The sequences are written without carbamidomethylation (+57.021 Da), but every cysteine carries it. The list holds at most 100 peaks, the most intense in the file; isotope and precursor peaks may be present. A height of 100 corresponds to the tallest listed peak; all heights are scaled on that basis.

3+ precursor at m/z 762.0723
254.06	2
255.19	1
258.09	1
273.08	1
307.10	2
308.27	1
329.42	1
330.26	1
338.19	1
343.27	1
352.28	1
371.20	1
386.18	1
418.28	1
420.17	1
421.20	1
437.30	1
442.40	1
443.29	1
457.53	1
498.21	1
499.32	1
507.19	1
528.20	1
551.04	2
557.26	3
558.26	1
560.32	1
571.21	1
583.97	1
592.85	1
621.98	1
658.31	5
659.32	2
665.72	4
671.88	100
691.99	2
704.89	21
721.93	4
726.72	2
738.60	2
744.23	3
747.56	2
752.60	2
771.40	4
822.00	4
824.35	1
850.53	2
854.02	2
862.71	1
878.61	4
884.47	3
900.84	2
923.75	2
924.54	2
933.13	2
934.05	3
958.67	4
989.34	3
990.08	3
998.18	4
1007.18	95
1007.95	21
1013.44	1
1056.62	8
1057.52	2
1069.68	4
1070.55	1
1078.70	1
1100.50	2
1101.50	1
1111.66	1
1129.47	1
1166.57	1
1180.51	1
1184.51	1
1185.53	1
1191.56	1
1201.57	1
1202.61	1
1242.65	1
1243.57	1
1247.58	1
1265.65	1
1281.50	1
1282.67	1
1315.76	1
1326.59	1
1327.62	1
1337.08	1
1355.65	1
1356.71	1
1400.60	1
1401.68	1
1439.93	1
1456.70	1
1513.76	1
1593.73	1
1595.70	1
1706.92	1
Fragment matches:
  557.26 y4
  658.31 y5
  771.40 y6
  884.47 y7
  1100.50 y9
  721.93 y12^2+
  822.00 y14^2+
  878.61 y15^2+
  958.67 y16^2+
  1007.18 y17^2+
  671.88 y17^3+
  1056.62 y18^2+
  704.89 y18^3+
  738.60 y19^3+
  933.13 b17^2+
  989.34 b18^2+
  1069.68 b19^2+
  998.18 y17-H2O^2+
  254.06 b3-H2O
  691.99 b13-H2O^2+
  558.26 y4 iso1
  659.32 y5 iso1
  1101.50 y9 iso1
Possible sequences: {"ATVPCLAEKLTSELITHICK": "99%"}
Modifications: only the fixed ones
Elemental formula: C99H170N26O31S2
Monoisotopic mass: 2283.1967 Da
Precursor mass error: -0.7 ppm
Backbone bonds with an ion: 15 of 19
Neutral mass: 2283.195 Da

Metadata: The analysed material came from Homo sapiens. SILAC-labelled 293T cells transfected with tagged constructs; streptavidin affinity purification; pooled samples on SDS-PAGE, in-gel trypsin digestion; nanoLC C18 reversed phase, Orbitrap Velos Pro, data-dependent Top20 CID. Sample details: strain: 293T; material: cell lysate; extract: streptavidin affinity purification. Proteolytic enzyme: trypsin. MS used: LTQ Orbitrap Velos. Fragments were measured at unit resolution, so match them within 0.5 m/z.